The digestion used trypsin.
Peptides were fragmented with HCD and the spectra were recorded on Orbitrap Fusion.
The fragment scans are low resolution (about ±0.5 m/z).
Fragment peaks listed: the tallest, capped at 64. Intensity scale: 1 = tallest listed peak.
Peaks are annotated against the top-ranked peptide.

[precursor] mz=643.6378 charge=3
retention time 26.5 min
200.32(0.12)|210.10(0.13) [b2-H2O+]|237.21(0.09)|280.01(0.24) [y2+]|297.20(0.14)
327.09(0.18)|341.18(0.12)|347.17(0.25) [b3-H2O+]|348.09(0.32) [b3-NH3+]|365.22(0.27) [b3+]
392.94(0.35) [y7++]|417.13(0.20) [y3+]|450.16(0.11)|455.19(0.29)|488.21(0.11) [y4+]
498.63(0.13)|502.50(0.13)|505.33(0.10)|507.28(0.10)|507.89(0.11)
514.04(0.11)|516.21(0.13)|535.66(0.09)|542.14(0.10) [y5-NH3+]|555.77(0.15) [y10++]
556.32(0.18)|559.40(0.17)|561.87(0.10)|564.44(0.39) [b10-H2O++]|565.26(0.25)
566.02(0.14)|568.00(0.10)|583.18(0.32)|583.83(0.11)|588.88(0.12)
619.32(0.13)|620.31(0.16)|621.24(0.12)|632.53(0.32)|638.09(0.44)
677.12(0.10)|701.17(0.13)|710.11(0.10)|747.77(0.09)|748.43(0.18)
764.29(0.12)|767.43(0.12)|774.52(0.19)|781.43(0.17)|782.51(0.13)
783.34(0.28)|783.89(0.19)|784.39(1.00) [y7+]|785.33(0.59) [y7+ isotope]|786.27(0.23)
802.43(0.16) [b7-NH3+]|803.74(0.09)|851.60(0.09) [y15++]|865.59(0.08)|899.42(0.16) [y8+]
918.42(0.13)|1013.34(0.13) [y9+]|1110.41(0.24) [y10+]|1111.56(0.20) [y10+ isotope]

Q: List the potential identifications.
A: QVHPDKNPNDPQAAHNF (confident)

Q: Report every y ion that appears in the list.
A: y2, y3, y4, y7, y8, y9, y10 and y15.

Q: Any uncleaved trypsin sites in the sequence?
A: 1, on the C-terminal side of K6.